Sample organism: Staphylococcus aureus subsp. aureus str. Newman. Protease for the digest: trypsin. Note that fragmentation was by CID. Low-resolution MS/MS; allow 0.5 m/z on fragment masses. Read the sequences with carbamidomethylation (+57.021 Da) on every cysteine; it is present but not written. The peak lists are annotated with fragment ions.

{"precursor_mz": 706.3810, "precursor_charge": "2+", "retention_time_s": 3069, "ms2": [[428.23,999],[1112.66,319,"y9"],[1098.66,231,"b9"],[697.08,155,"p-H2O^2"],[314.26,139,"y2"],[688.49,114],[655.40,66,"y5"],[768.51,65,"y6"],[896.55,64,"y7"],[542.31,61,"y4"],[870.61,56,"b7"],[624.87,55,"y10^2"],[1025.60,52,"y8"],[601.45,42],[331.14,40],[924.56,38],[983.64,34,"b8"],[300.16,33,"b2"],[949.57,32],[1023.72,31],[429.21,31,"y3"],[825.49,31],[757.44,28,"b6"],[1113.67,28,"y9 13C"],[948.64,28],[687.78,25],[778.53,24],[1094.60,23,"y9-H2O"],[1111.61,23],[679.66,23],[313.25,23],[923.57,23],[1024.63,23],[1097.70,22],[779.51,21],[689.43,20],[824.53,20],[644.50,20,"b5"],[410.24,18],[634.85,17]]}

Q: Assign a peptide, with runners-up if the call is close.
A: YK(+8.01)SEQLILDER(+10.01) - 0.99

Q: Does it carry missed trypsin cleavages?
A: Count: 0.

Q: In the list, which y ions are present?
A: y2, y3, y4, y5, y6, y7, y8, y9 and y10.